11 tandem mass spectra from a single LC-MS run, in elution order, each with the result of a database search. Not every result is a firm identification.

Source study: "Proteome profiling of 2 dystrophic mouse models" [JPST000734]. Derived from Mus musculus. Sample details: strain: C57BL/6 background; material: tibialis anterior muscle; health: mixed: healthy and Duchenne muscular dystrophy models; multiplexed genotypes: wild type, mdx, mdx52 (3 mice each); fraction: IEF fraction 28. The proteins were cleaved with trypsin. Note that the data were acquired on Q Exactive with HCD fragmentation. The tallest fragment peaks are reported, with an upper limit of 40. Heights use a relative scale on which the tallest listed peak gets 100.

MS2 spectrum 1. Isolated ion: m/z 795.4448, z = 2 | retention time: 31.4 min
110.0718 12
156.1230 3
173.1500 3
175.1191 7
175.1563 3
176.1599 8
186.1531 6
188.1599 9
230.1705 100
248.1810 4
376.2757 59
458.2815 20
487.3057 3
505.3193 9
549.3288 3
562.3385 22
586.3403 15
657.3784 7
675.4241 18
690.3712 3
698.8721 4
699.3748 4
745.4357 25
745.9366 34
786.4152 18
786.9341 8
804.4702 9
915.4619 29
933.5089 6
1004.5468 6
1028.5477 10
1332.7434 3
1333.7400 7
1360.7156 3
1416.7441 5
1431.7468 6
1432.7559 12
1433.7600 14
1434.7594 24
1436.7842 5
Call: (+229.16)-K(+100.02)QAEEIGEK(+229.16) (probable, 90%)
Elemental formula: C63[13C]8H118N14[15N]2O24
Bond coverage: 8 of 8
Measured neutral mass: 1588.875 Da
Explained peaks:
tag ion 230.1705
y1+ 376.2757
b1+ 458.2815
y2-H2O+ 487.3057
y2+ 505.3193
y3+ 562.3385
b2+ 586.3403
b3+ 657.3784
y4+ 675.4241
b4+ 786.4152
prec-NH3++ 786.9341
y5+ 804.4702
b5+ 915.4619
y6+ 933.5089
y7+ 1004.5468
b6+ 1028.5477

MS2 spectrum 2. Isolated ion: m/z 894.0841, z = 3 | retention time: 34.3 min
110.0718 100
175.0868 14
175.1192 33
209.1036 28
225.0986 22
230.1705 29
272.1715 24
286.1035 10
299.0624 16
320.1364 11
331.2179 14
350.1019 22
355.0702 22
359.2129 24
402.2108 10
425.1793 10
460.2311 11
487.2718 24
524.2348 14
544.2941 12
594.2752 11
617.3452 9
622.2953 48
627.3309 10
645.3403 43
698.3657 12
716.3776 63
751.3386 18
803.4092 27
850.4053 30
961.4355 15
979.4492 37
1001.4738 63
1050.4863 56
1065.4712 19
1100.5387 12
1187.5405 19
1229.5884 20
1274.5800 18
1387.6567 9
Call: (+229.16)-EQGTASM(+15.99)DVELSHAEVEGSW(+15.99)TR (likely, 70%)
Measured neutral mass: 2679.230 Da
Explained peaks:
immonium H 110.0718
y1+ 175.1192
int HA 209.1036
int SH 225.0986
tag ion 230.1705
a1+ 331.2179
int SM(+15.99)D 350.1019
b1+ 359.2129
int SHAE 425.1793
y3-H2O+ 460.2311
b2+ 487.2718
b3+ 544.2941
y10++ 594.2752
a4+ 617.3452
y5+ 622.2953
b4-H2O+ 627.3309
b4+ 645.3403
b5-H2O+ 698.3657
b5+ 716.3776
y6+ 751.3386
b6+ 803.4092
y7+ 850.4053
y8-H2O+ 961.4355
y8+ 979.4492
b8-CH4SO+ 1001.4738
y9+ 1050.4863
b8+ 1065.4712
b9-CH4SO+ 1100.5387
y10+ 1187.5405
b10-CH4SO+ 1229.5884
y11+ 1274.5800
y12+ 1387.6567

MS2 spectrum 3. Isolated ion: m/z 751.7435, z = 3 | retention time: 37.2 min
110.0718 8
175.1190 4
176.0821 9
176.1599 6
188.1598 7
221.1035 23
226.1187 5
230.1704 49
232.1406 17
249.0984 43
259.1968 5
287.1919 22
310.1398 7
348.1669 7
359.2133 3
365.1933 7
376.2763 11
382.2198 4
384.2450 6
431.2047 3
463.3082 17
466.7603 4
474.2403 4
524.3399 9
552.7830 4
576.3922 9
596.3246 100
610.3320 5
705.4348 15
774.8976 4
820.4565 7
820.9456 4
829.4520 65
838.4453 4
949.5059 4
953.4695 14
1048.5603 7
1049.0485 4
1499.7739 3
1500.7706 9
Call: (+229.16)-GPPDPQRVEVEDEISK(+229.16) (confident, 99%)
Elemental formula: C92[13C]8H163N23[15N]2O33
Bond coverage: 9 of 15
Measured neutral mass: 2252.209 Da
Explained peaks:
int PQ 226.1187
tag ion 230.1704
a1+ 259.1968
b1+ 287.1919
int PPD 310.1398
y1+ 376.2763
int PQR 382.2198
b2+ 384.2450
y2+ 463.3082
y3+ 576.3922
b4+ 596.3246
int PQRVE 610.3320
y4+ 705.4348
b12++ 774.8976
y5+ 820.4565
y12-NH3++ 820.9456
y12++ 829.4520
y6+ 949.5059

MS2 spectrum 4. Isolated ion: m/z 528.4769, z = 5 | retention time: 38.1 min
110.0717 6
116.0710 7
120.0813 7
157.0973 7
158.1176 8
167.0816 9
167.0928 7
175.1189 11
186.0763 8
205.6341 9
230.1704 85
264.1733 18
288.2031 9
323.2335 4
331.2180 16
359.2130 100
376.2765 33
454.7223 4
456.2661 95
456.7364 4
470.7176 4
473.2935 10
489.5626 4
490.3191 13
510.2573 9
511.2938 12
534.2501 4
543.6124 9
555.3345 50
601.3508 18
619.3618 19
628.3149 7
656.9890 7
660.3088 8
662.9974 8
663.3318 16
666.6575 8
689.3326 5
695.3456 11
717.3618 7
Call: (+229.16)-EPVPSAAEGK(+229.16)EELADENK(+229.16) with a calcium ion in place of two protons (+37.947 Da) (unlocalised) (possible, 40%)
Measured neutral mass: 2637.348 Da
Explained peaks:
tag ion 230.1704
a1+ 331.2180
b1+ 359.2130
y1+ 376.2765
b2+ 456.2661
y2-NH3+ 473.2935
y2+ 490.3191
b3+ 555.3345
y3-H2O+ 601.3508
y3+ 619.3618
y14+++ 662.9974
y14+++ isotope 663.3318
y15+++ 695.3456
y4-NH3+ 717.3618

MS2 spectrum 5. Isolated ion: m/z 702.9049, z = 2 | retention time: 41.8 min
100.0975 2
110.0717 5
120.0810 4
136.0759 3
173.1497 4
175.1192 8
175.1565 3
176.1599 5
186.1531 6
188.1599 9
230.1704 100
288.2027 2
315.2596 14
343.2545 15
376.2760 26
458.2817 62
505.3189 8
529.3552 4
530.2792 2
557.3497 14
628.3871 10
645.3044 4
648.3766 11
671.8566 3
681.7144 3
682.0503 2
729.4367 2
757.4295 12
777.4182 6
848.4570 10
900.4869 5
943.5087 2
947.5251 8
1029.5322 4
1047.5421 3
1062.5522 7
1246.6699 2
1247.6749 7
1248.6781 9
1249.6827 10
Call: (+229.16)-IDVAEE(+14.02)EK(+229.16) (probable, 90%)
Elemental formula: C56[13C]8H107N11[15N]2O21
Bond coverage: 7 of 7
Measured neutral mass: 1403.795 Da
Explained peaks:
tag ion 230.1704
a1+ 315.2596
b1+ 343.2545
y1+ 376.2760
b2+ 458.2817
y2+ 505.3189
a3+ 529.3552
b3+ 557.3497
b4+ 628.3871
y3+ 648.3766
a5+ 729.4367
b5+ 757.4295
y4+ 777.4182
y5+ 848.4570
b6+ 900.4869
y6+ 947.5251
b7+ 1029.5322
y7+ 1062.5522

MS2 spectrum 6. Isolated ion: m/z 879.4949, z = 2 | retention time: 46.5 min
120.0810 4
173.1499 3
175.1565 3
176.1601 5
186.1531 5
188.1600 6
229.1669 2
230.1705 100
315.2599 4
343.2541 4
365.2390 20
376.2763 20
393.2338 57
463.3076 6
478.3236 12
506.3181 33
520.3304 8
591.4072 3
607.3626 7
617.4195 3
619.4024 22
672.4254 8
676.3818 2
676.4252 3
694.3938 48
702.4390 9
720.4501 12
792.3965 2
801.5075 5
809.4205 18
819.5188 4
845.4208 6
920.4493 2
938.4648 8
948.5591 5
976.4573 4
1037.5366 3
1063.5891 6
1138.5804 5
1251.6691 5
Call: (+229.16)-SRHPLQDSSGSK(+229.16) with an M+1 precursor (confident, 99%)
Elemental formula: C68[13C]8H127N21[15N]2O24
Bond coverage: 6 of 11
Measured neutral mass: 1756.975 Da (M+1 peak)
Explained peaks:
tag ion 230.1705
y1+ 376.2763
y2+ 463.3076
y3+ 520.3304
y4+ 607.3626
y5-H2O+ 676.3818
y5+ 694.3938
y6-NH3+ 792.3965
y6+ 809.4205
y7-NH3+ 920.4493
b6+ 948.5591
b7+ 1063.5891

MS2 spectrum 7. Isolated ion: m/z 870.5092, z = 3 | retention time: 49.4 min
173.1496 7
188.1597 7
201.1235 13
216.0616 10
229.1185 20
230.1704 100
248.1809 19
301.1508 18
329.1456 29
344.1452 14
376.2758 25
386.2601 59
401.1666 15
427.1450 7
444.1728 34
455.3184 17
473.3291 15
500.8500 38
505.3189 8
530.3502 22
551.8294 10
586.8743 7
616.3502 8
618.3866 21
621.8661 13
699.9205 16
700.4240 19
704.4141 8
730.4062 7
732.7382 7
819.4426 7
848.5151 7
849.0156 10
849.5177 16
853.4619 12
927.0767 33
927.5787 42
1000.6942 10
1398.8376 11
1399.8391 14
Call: (+229.16)-DLDISIPK(+100.02)PEGDLK(+229.16)GPK(+229.16) (possible, 40%)
Measured neutral mass: 2608.506 Da
Explained peaks:
tag ion 230.1704
y1+ 376.2758
y2-H2O+ 455.3184
y2+ 473.3291
y5++ 500.8500
y3+ 530.3502
y7++ 586.8743
y9++ 699.9205
y9++ isotope 700.4240
y5+ 1000.6942
y9+ 1398.8376
y9+ isotope 1399.8391

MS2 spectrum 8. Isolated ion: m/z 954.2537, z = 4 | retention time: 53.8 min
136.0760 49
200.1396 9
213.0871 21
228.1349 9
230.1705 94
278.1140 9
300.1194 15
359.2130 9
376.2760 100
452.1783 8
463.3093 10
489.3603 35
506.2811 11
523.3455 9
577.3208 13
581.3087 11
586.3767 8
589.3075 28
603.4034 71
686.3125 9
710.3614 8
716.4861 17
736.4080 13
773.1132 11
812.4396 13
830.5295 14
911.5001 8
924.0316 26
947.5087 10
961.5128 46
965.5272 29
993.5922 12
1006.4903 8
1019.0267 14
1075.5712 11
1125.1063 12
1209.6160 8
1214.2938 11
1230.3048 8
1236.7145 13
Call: none found
Measured neutral mass: 3812.986 Da

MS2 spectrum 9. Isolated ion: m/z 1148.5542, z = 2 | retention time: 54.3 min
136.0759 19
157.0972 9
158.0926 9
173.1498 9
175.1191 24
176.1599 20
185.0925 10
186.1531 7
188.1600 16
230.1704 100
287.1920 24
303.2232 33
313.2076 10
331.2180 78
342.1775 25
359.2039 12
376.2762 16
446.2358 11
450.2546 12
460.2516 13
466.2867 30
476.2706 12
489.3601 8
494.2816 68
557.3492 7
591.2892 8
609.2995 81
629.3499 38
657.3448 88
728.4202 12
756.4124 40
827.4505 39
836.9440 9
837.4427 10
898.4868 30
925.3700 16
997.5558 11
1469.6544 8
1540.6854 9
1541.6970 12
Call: (+229.16)-TYYVAAVEVEW(+31.99)DYSPSR (probable, 85%)
Elemental formula: C102[13C]4H151N22[15N]O34
Bond coverage: 11 of 16
Measured neutral mass: 2295.094 Da
Explained peaks:
immonium Y 136.0759
int SP-CO 157.0972
y1-NH3+ 158.0926
y1+ 175.1191
int SP 185.0925
tag ion 230.1704
a1+ 303.2232
b1+ 331.2180
y3-NH3+ 342.1775
y3+ 359.2039
y4+ 446.2358
a2+ 466.2867
b2-H2O+ 476.2706
b2+ 494.2816
y5-H2O+ 591.2892
y5+ 609.2995
a3+ 629.3499
b3+ 657.3448
a4+ 728.4202
b4+ 756.4124
b5+ 827.4505
b6+ 898.4868
y7-NH3+ 925.3700
b7+ 997.5558
y12+ 1469.6544
y13+ 1540.6854
y13+ isotope 1541.6970

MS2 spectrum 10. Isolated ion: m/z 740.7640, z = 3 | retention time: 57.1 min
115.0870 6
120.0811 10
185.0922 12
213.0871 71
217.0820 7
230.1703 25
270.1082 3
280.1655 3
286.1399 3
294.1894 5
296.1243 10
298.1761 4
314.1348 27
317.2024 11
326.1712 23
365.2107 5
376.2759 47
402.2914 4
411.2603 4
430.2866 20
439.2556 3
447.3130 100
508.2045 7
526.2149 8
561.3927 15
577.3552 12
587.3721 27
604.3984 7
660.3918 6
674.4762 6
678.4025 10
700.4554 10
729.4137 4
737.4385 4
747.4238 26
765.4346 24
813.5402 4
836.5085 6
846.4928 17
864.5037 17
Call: (+229.16)-SIFTSVPDTPDLLRAK(+229.16) with an M+2 precursor (probable, 90%)
Elemental formula: C95[13C]8H170N22[15N]2O29
Bond coverage: 8 of 15
Measured neutral mass: 2219.270 Da (M+2 peak)
Explained peaks:
immonium F 120.0811
int PD-CO 185.0922
int PD 213.0871
int DT 217.0820
tag ion 230.1703
int PDT-H2O 296.1243
int PDT 314.1348
b1+ 317.2024
int PDL 326.1712
y1+ 376.2759
a2+ 402.2914
b2+ 430.2866
int PDLL 439.2556
y2+ 447.3130
int PDTPD 526.2149
b3+ 577.3552
b4-H2O+ 660.3918
b4+ 678.4025
a5+ 737.4385
b5-H2O+ 747.4238
b5+ 765.4346
a6+ 836.5085
b6-H2O+ 846.4928
b6+ 864.5037

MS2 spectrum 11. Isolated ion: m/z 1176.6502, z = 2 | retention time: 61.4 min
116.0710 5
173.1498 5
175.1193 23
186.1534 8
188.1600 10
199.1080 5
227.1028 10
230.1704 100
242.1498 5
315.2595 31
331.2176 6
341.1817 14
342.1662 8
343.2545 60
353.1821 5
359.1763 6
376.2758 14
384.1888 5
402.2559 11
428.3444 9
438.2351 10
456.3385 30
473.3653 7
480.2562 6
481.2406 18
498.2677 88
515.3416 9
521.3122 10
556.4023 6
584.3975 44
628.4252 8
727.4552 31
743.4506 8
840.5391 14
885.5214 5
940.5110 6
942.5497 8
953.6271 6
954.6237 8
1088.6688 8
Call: (+229.16)-LLQE(+14.02)ILENSESLLEPPER (probable, 90%)
Elemental formula: C101[13C]4H175N24[15N]O35
Bond coverage: 9 of 17
Measured neutral mass: 2351.286 Da
Explained peaks:
y1+ 175.1193
int EP-CO 199.1080
int EP 227.1028
tag ion 230.1704
int LQ 242.1498
a1+ 315.2595
b1+ 343.2545
y3-NH3+ 384.1888
a2+ 428.3444
b2+ 456.3385
y4-H2O+ 480.2562
y4-NH3+ 481.2406
y4+ 498.2677
a3+ 556.4023
b3+ 584.3975
b4+ 727.4552
b5+ 840.5391
y8+ 940.5110
b6+ 953.6271